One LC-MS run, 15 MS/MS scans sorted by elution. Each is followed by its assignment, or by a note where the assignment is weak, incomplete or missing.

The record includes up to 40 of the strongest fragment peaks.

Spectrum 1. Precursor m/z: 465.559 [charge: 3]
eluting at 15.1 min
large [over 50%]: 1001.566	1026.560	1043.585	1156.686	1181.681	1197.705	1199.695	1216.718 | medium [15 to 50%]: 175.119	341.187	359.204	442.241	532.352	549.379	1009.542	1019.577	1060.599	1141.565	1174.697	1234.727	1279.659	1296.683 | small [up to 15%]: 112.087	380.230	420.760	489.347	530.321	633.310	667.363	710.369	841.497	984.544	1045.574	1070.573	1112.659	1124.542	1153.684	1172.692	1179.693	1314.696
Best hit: (tmtpro)-ARS(ph)RT(ph)PSR
Posterior probability: 90%
From protein: Protein SON (Son, Q9QX47)
Fragment matches: 175.119: y1, 359.204: y3, 532.352: b2, 341.187: y3-H2O, 442.241: y4-H3PO4, 112.087: imm. R-NH3

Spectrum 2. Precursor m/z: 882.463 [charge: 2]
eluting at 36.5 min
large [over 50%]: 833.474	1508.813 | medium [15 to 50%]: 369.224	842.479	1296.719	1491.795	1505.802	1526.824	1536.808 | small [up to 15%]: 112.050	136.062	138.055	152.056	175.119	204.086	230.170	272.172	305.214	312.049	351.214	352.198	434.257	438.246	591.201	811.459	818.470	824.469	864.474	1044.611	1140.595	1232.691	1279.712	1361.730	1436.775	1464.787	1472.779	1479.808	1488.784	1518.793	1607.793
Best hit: (tmtpro)-ESTSSK(tmtpro)S(ph)PPR
Posterior probability: 95%
From protein: General transcription factor II-I (Gtf2i, Q9ESZ8)
Fragment matches: 175.119: y1, 272.172: y2, 369.224: y3, 434.257: b1, 351.214: y3-H2O, 352.198: y3-NH3, 438.246: y4-H3PO4, 1044.611: y7-H3PO4, 1232.691: y9-H3PO4, 833.474: parent-H3PO4(2+), 305.214: tag ion

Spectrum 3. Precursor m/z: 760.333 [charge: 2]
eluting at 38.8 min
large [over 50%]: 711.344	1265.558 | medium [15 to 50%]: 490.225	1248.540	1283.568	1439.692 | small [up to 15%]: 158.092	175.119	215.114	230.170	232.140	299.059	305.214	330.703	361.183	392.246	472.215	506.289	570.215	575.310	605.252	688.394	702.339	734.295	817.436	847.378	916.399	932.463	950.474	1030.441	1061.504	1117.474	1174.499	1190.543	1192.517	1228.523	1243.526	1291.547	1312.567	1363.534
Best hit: (tmtpro)-SNS(ph)LEDEEGR
Posterior probability: 99%
From protein: Trafficking protein particle complex 8 (Trappc8, A0A286YCX6)
Fragment matches: 175.119: y1, 232.140: y2, 361.183: y3, 490.225: y4, 605.252: y5, 734.295: y6, 847.378: y7, 392.246: b1, 506.289: b2, 1030.441: b6, 158.092: y1-NH3, 215.114: y2-NH3, 472.215: y4-H2O, 916.399: y8-H3PO4, 575.310: b3-H3PO4, 688.394: b4-H3PO4, 817.436: b5-H3PO4, 932.463: b6-H3PO4, 1061.504: b7-H3PO4, 1190.543: b8-H3PO4, 711.344: parent-H3PO4(2+), 305.214: tag ion

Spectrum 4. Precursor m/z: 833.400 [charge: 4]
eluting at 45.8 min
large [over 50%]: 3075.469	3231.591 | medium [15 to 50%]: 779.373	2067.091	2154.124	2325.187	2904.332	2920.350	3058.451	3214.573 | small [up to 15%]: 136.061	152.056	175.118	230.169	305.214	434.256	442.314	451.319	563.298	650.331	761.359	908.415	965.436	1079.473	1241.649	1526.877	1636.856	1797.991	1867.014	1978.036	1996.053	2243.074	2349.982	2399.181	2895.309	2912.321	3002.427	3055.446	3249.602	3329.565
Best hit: (tmtpro)-EESEEGNSAES(ph)AAEERDQDK(tmtpro)K(tmtpro)
Posterior probability: 85%
Alternatives: (tmtpro)-EESEEGNS(ph)AESAAEERDQDK(tmtpro)K(tmtpro), probability 15%
Too few site-determining ions to place the modification firmly.
From protein: DNA (cytosine-5)-methyltransferase 1 (Dnmt1, P13864)
Fragment matches, taking the likeliest candidate: 451.319: y1, 442.314: y2(2+), 1526.877: y7, 1797.991: y10, 434.256: b1, 563.298: b2, 650.331: b3, 779.373: b4, 908.415: b5, 965.436: b6, 1079.473: b7, 1867.014: y11-H3PO4, 1996.053: y12-H3PO4, 2067.091: y13-H3PO4, 2154.124: y14-H3PO4, 2325.187: y16-H3PO4, 761.359: b4-H2O, 2349.982: b19-H3PO4, 305.214: tag ion

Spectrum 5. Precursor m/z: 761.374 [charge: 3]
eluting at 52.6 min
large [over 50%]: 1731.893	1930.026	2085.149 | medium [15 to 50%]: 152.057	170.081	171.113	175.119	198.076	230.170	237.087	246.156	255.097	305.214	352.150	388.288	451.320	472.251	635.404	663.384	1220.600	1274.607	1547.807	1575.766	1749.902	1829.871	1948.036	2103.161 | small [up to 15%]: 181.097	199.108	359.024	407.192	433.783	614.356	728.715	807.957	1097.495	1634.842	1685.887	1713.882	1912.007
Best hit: (tmtpro)-K(tmtpro)EPAIS(ph)SQNS(ph)PEAR
Posterior probability: 40%
Alternatives: (tmtpro)-K(tmtpro)EPAISS(ph)QNS(ph)PEAR, probability 30%; (tmtpro)-K(tmtpro)EPAIS(ph)S(ph)QNSPEAR, probability 20%
Too few site-determining ions to place the modification firmly.
From protein: Transcription elongation factor A protein 1 (Tcea1, P10711)
Fragment matches, taking the likeliest candidate: 175.119: y1, 246.156: y2, 472.251: y4, 433.783: b2(2+), 728.715: parent-H3PO4(3+), 305.214: tag ion

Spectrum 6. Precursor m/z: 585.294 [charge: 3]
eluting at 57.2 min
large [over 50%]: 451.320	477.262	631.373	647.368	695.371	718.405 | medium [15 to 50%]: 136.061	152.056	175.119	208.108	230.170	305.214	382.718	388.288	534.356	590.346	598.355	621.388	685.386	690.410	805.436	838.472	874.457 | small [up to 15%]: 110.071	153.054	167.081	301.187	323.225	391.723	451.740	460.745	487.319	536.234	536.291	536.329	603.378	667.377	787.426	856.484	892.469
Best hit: (tmtpro)-GDLGASSPS(ph)M(ox)K(tmtpro)
Posterior probability: 60%
Alternatives: (tmtpro)-GDLGASS(ph)PSM(ox)K(tmtpro), probability 35%
Too few site-determining ions to place the modification firmly.
From protein: AHNAK nucleoprotein (Ahnak, E9Q616)
Fragment matches, taking the likeliest candidate: 451.320: y1, 598.355: y2, 477.262: b2, 590.346: b3, 647.368: b4, 718.405: b5, 805.436: b6, 892.469: b7, 534.356: y2-CH4SO, 667.377: y3-H3PO4, 382.718: y4-H3PO4(2+), 787.426: b6-H2O, 874.457: b7-H2O, 690.410: a5, 305.214: tag ion

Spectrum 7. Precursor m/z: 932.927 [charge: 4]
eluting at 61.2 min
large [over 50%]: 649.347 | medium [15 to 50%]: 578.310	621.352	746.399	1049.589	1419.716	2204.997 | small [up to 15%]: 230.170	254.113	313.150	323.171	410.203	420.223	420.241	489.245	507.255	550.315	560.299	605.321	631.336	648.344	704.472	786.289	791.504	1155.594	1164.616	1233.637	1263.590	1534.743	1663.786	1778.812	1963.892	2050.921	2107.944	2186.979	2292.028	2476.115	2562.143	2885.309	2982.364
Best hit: (tmtpro)-DGTAPPPQSPSSPGSGQDEDWS(ph)DEESPRK(tmtpro)
Posterior probability: 99%
From protein: Protein kinase C and casein kinase II substrate protein 3 (Pacsin3, Q99JB8)
Fragment matches: 704.472: y3, 791.504: y4, 1049.589: y6, 1164.616: y7, 420.241: b1, 578.310: b3, 649.347: b4, 746.399: b5, 1155.594: b9, 1233.637: y8-H3PO4, 1419.716: y9-H3PO4, 1534.743: y10-H3PO4, 1663.786: y11-H3PO4, 1778.812: y12-H3PO4, 1963.892: y14-H3PO4, 2050.921: y15-H3PO4, 2107.944: y16-H3PO4, 2204.997: y17-H3PO4, 2292.028: y18-H3PO4, 2476.115: y20-H3PO4, 2885.309: y24-H3PO4, 2982.364: y25-H3PO4, 560.299: b3-H2O, 631.336: b4-H2O, 550.315: a3, 621.352: a4, 313.150: int. PQS, 323.171: int. PPQ, 410.203: int. PPQS, 420.223: int. PPPQ, 507.255: int. PPPQS

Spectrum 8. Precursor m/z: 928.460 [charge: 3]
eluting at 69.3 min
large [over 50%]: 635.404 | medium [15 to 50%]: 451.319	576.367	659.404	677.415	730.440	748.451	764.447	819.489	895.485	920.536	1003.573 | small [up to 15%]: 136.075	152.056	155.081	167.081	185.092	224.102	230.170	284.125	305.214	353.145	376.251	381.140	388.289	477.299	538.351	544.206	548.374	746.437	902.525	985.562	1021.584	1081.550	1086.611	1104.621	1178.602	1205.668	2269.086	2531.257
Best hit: (tmtpro)-ATVTAATTTTGSAS(ph)PGEMEPSK(tmtpro)
Posterior probability: 55%
Alternatives: (tmtpro)-ATVTAATTTTGS(ph)ASPGEMEPSK(tmtpro), probability 20%; (tmtpro)-ATVTAATTT(ph)TGSASPGEMEPSK(tmtpro), probability 10%; (tmtpro)-ATVTAATTTT(ph)GSASPGEMEPSK(tmtpro), probability 10%
Too few site-determining ions to place the modification firmly.
From protein: Lysine-specific histone demethylase 1B (Kdm1b, Q8CIG3)
Fragment matches, taking the likeliest candidate: 451.319: y1, 538.351: y2, 635.404: y3, 764.447: y4, 895.485: y5, 1081.550: y7, 1178.602: y8, 376.251: b1, 477.299: b2, 576.367: b3, 677.415: b4, 748.451: b5, 819.489: b6, 920.536: b7, 1021.584: b8, 746.437: y4-H2O, 659.404: b4-H2O, 730.440: b5-H2O, 902.525: b7-H2O, 1003.573: b8-H2O, 1104.621: b9-H2O, 1205.668: b10-H2O, 548.374: a3, 155.081: int. PG, 167.081: int. PS-H2O, 185.092: int. PS, 284.125: int. PGE, 544.206: int. PGEME, 305.214: tag ion

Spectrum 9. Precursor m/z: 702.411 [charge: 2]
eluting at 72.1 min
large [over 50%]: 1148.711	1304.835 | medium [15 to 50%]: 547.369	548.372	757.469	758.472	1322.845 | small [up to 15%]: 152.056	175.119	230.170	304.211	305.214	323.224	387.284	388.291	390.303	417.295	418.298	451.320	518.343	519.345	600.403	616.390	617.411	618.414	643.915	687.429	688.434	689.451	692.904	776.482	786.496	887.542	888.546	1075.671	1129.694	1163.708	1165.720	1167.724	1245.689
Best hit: (tmtpro)-LTVAS(ph)PK(tmtpro)
Posterior probability: 98%
Fragment matches: 451.320: y1, 548.372: y2, 418.298: b1, 519.345: b2, 618.414: b3, 689.451: b4, 688.434: y4-H3PO4, 888.546: y6-H3PO4, 600.403: b3-H2O, 758.472: b5-H3PO4, 390.303: a1, 305.214: tag ion

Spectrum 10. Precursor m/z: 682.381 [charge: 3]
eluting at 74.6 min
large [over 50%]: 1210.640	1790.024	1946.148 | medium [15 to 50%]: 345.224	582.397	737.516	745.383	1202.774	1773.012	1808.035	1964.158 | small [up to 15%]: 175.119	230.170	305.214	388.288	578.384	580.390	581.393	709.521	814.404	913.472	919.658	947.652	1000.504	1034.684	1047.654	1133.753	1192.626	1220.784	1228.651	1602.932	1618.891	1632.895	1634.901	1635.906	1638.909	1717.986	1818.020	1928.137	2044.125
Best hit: (tmtpro)-K(tmtpro)PLSVS(ph)PSTDGLR
Posterior probability: 98%
Fragment matches: 175.119: y1, 345.224: y3, 745.383: y7, 737.516: b1, 947.652: b3, 1034.684: b4, 1133.753: b5, 814.404: y8-H3PO4, 913.472: y9-H3PO4, 1000.504: y10-H3PO4, 1210.640: y12-H3PO4, 1202.774: b6-H3PO4, 1602.932: b10-H3PO4, 709.521: a1, 919.658: a3, 305.214: tag ion

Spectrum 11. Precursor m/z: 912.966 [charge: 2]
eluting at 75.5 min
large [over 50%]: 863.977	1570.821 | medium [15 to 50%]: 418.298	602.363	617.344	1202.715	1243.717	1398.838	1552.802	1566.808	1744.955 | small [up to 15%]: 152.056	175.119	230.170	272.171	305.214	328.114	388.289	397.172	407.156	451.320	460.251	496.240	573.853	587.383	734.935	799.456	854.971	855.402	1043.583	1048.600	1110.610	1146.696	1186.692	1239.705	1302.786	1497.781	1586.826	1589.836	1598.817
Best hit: (ac)-SES(ph)PVGPK(tmtpro)PTMLR
Posterior probability: 98%
From protein: Tensin-3 (Tns3, Q5SSZ5)
Fragment matches: 175.119: y1, 617.344: y5, 1146.696: y7, 573.853: y7(2+), 602.363: y8(2+), 1302.786: y9, 1186.692: y8-NH3, 734.935: y11-H3PO4(2+), 799.456: y12-H3PO4(2+), 328.114: b3-H3PO4, 1110.610: b8-H3PO4, 863.977: parent-H3PO4(2+), 587.383: int. GPK(tmtpro), 305.214: tag ion

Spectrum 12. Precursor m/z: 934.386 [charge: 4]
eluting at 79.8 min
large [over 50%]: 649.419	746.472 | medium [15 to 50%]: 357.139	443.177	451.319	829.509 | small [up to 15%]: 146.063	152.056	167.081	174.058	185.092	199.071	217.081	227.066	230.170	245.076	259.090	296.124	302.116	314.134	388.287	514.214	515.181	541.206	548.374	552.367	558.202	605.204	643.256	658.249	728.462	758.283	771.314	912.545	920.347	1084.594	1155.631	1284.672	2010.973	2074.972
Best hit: (ac)-MEDPSEEAEQPSGDPGM(ox)GMDSVEAGDTT(ph)PPTK(tmtpro)
Posterior probability: 50%
Fragment matches: 451.319: y1, 552.367: y2, 649.419: y3, 746.472: y4, 174.058: b1, 515.181: b4, 728.462: y4-H2O, 829.509: y5-H3PO4, 146.063: a1, 167.081: int. PS-H2O, 185.092: int. PS, 199.071: int. SE-H2O, 217.081: int. SE, 227.066: int. ED-H2O, 245.076: int. ED, 259.090: int. EE, 296.124: int. PSE-H2O, 302.116: int. PGM(ox), 314.134: int. PSE, 357.139: int. PSGD, 443.177: int. PSEE, 514.214: int. PSEEA, 605.204: int. PGM(ox)GMD, 643.256: int. PSEEAE

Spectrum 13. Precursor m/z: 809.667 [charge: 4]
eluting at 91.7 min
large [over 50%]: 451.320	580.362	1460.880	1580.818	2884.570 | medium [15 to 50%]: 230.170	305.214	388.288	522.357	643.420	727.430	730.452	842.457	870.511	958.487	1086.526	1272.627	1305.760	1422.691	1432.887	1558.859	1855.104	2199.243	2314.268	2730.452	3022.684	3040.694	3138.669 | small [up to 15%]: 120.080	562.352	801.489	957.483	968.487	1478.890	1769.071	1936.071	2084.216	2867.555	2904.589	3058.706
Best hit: (tmtpro)-RLSS(ph)AS(ph)TGK(tmtpro)PPLSVEDDFEK(tmtpro)
Posterior probability: 35%
Alternatives: (tmtpro)-RLS(ph)SAS(ph)TGK(tmtpro)PPLSVEDDFEK(tmtpro), probability 35%; (tmtpro)-RLS(ph)SAST(ph)GK(tmtpro)PPLSVEDDFEK(tmtpro), probability 10%; (tmtpro)-RLSS(ph)AST(ph)GK(tmtpro)PPLSVEDDFEK(tmtpro), probability 10%
Too few site-determining ions to place the modification firmly.
From protein: Zinc finger CCCH domain-containing protein 11A (Zc3h11a, Q6NZF1)
Fragment matches, taking the likeliest candidate: 451.320: y1, 580.362: y2, 727.430: y3, 842.457: y4, 957.483: y5, 1086.526: y6, 1272.627: y8, 562.352: y2-H2O, 643.420: b3-H2O, 730.452: b4-H3PO4, 801.489: b5-H3PO4, 968.487: b6-H3PO4, 1558.859: b9-H3PO4, 120.080: imm. F, 305.214: tag ion

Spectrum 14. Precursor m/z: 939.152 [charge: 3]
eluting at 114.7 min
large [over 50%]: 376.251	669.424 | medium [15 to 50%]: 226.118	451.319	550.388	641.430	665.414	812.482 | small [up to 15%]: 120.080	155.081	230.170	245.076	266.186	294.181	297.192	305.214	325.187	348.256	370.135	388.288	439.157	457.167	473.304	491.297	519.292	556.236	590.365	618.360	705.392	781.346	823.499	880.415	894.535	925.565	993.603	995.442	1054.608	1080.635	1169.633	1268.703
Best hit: (tmtpro)-APPVPGAVSGGS(ph)GEVDELFDVK(tmtpro)
Posterior probability: 90%
Alternatives: (tmtpro)-APPVPGAVS(ph)GGSGEVDELFDVK(tmtpro), probability 5%
Too few site-determining ions to place the modification firmly.
From protein: Coatomer subunit epsilon (Cope, O89079)
Fragment matches, taking the likeliest candidate: 451.319: y1, 550.388: y2, 665.414: y3, 812.482: y4, 925.565: y5, 1054.608: y6, 1169.633: y7, 1268.703: y8, 376.251: b1, 473.304: b2, 669.424: b4, 823.499: b6, 894.535: b7, 993.603: b8, 1080.635: b9, 519.292: y6-NH3(2+), 348.256: a1, 641.430: a4, 155.081: int. PG, 226.118: int. PGA, 245.076: int. DE, 294.181: int. PPV, 325.187: int. VPGA, 120.080: imm. F, 305.214: tag ion

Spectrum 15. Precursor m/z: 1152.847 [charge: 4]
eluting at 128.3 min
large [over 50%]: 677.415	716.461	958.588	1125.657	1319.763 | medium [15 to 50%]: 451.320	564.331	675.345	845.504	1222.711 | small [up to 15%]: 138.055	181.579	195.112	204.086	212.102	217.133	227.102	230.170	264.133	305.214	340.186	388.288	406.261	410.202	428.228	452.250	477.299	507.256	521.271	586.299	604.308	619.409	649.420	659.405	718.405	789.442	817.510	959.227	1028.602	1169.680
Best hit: (tmtpro)-TASLPAIPNPFPELTGAAPGS(ph)PPS(ph)VAPSSLPPPPSQPPAK(tmtpro)
Posterior probability: 20%
Alternatives: (tmtpro)-TASLPAIPNPFPELTGAAPGS(ph)PPSVAPS(ph)SLPPPPSQPPAK(tmtpro), probability 20%; (tmtpro)-TASLPAIPNPFPELTGAAPGS(ph)PPSVAPSS(ph)LPPPPSQPPAK(tmtpro), probability 15%; (tmtpro)-TASLPAIPNPFPELT(ph)GAAPGS(ph)PPSVAPSSLPPPPSQPPAK(tmtpro), probability 10%
Too few site-determining ions to place the modification firmly.
Fragment matches, taking the likeliest candidate: 451.320: y1, 619.409: y3, 716.461: y4, 1028.602: y7, 1125.657: y8, 1222.711: y9, 1319.763: y10, 406.261: b1, 477.299: b2, 564.331: b3, 677.415: b4, 845.504: b6, 958.588: b7, 1169.680: b9, 659.405: b4-H2O, 649.420: a4, 817.510: a6, 195.112: int. PP, 212.102: int. PN, 227.102: int. PE, 340.186: int. PEL, 410.202: int. PPSQ, 507.256: int. PPPSQ, 604.308: int. PPPPSQ, 305.214: tag ion

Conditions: Taxonomy: Mus musculus. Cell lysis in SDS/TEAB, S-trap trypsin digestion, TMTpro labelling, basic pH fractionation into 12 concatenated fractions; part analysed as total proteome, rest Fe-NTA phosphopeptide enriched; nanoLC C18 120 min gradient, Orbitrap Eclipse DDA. The sample: material: chondrocytes; extract: phosphopeptide enriched (Fe-NTA); fraction: 07. Enzymatic digestion was performed using trypsin.